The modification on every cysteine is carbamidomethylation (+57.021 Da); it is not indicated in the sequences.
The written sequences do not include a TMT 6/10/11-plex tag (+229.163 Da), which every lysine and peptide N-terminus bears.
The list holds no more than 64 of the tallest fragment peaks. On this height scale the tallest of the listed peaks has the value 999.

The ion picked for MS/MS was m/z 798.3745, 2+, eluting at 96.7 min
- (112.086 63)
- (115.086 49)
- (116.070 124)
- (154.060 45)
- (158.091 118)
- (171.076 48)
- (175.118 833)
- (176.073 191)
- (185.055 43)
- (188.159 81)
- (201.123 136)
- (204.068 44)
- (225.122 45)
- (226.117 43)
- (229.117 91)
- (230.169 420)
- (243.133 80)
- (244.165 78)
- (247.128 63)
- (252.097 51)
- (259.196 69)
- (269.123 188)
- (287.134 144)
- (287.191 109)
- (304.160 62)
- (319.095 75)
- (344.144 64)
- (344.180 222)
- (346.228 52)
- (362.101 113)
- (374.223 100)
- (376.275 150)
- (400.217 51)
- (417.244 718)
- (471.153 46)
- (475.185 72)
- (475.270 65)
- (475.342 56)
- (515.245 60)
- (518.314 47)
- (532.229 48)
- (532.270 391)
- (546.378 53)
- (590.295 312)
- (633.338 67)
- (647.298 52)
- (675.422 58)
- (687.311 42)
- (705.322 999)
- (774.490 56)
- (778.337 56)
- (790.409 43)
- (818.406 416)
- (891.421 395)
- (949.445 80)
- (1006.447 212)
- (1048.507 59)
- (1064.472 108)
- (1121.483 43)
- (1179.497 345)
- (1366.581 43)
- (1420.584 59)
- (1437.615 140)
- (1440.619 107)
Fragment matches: 175.118: y(1), 304.160: y(2), 417.244: y(3), 532.270: y(4), 647.298: y(5), 778.337: y(6), 891.421: y(7), 1006.447: y(8), 1121.483: y(9), 287.191: b(1), 374.223: b(2), 475.270: b(3), 590.295: b(4), 705.322: b(5), 818.406: b(6), 949.445: b(7), 1064.472: b(8), 1179.497: b(9), 158.091: y(1)-NH3, 287.134: y(2)-NH3, 400.217: y(3)-NH3, 515.245: y(4)-NH3, 687.311: b(5)-H2O, 259.196: a(1), 346.228: a(2), 790.409: a(6), 201.123: int N(deam)L-CO, 225.122: int IE-H2O, 229.117: int N(deam)L, 243.133: int IE, 344.144: int DN(deam)L, 362.101: int MDD, 475.185: int DN(deam)LM, 112.086: imm(R-NH3), 230.169: intact tag
Hits:
* GSTDN(deam)LMDDIER (firm)
Modifications: deamidation on N5 | Chemical formula: C61[13C]4H107N16[15N]O27S | Calculated monoisotopic mass: 1594.7348 Da | Intensity explained: 75% | From protein: T-complex protein 1 subunit theta (CCT8, P50990) | Organism: Homo sapiens | Observed mass: 1594.734 Da

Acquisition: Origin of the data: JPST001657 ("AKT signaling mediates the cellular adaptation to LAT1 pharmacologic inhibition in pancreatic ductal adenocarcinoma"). Sample from Homo sapiens. Proteins were subjected to digestion with trypsin. Acquired on Q Exactive.